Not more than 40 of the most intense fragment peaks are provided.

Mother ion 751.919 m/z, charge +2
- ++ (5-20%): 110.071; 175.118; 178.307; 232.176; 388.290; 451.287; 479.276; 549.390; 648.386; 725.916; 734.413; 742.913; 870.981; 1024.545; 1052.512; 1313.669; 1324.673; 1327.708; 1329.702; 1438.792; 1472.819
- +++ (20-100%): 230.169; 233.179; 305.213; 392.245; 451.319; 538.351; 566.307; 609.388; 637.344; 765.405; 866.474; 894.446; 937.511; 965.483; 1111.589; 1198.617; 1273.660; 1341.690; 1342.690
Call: (tmtpro)-SSSAQEASK(tmtpro)
How sure: 0.99
PTMs: a TMTpro tag on the N-terminus and a TMTpro tag on K9; Elemental formula: C50[13C]14H109N13[15N]4O23; Monoisotopic mass: 1501.8233 Da; Explained intensity: 56%; Taxon: Mus musculus; Neutral mass: 1501.823 Da; Order taken from the database: none
Identified fragments:
mz,ion
451.319,y1+
538.351,y2+
609.388,y3+
937.511,y6+
1024.545,y7+
1111.589,y8+
392.245,b1+
479.276,b2+
566.307,b3+
637.344,b4+
765.405,b5+
894.446,b6+
965.483,b7+
1052.512,b8+
451.287,a2+
742.913,prec-H2O++
305.213,tag ion

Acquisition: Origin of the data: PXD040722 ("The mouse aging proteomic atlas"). Source species: Mus musculus. Sample details: strain: C57BL/6J; genotype: wild type; mixed in run: ages 6, 15, 24 and 30 months. The peptides come from proteins digested with trypsin. The instrument in this experiment was Orbitrap Fusion Lumos.